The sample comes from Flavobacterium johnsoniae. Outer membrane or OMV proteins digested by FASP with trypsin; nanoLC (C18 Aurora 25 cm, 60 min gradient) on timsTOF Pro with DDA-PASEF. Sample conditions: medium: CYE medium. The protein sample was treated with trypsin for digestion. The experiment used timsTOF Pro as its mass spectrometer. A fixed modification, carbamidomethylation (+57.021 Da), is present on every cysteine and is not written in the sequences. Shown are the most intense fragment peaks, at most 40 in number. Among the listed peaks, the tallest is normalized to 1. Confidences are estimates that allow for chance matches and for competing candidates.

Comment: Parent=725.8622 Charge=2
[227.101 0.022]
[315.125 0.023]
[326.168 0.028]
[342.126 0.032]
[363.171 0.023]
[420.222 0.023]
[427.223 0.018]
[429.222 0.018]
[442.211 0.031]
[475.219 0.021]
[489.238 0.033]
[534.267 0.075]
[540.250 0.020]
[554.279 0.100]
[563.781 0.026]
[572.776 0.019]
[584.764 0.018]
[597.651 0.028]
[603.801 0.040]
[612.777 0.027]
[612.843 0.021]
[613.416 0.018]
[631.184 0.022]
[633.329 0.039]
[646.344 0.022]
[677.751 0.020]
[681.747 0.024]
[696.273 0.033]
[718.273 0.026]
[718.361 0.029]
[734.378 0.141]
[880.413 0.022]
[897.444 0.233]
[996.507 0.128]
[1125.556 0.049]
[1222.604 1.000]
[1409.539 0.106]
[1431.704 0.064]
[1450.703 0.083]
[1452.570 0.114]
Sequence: IDPEVYTVNSGTR (0.99)
Elemental formula: C62H99N17O23
Theoretical neutral mass: 1449.7100 Da
Precursor mass error: -0.1 ppm
Bond coverage: 8 of 12
Observed mass: 1449.710 Da
Residues the ladder does not order: I1-D2, S10-R13
Peak labels:
1222.604 y11+
897.444 y8+
734.378 y7+
996.507 y9+
554.279 b5+
534.267 y5+
1125.556 y10+
633.329 y6+
326.168 b3+
420.222 y4+
227.101 int PE
880.413 y8-NH3+